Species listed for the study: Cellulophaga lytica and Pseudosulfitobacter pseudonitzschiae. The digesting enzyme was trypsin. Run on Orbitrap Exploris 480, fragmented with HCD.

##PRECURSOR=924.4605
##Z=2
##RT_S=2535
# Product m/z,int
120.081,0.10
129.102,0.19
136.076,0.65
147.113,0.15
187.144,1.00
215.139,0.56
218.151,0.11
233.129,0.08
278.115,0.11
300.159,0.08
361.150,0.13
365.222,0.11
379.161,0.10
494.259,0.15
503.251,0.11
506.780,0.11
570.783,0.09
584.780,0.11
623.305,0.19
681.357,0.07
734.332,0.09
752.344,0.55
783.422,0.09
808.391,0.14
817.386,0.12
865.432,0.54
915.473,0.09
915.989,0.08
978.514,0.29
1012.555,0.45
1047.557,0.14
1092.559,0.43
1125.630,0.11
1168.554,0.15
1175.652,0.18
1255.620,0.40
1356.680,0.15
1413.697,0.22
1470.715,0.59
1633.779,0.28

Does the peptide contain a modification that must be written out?
No, there is none to report.

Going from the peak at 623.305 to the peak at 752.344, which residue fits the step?
Here the gap is 129.039, a match for glutamate (E) with its residue mass of 129.043.

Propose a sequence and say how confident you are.
TLYGGTYNLIEEEFAK, 0.99

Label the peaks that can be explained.
147.113,y1
218.151,y2
365.222,y3
494.259,y4
623.305,y5
752.344,y6
865.432,y7
978.514,y8
1092.559,y9
1255.620,y10
1356.680,y11
1413.697,y12
1470.715,y13
1633.779,y14
817.386,y14++
215.139,b2
129.102,y1-H2O
734.332,y6-H2O
808.391,y14-H2O++
187.144,a2
278.115,int YN
361.150,int TYN-H2O
379.161,int TYN
120.081,F immonium
136.076,Y immonium

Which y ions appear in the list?
y1, y2, y3, y4, y5, y6, y7, y8, y9, y10, y11, y12, y13 and y14.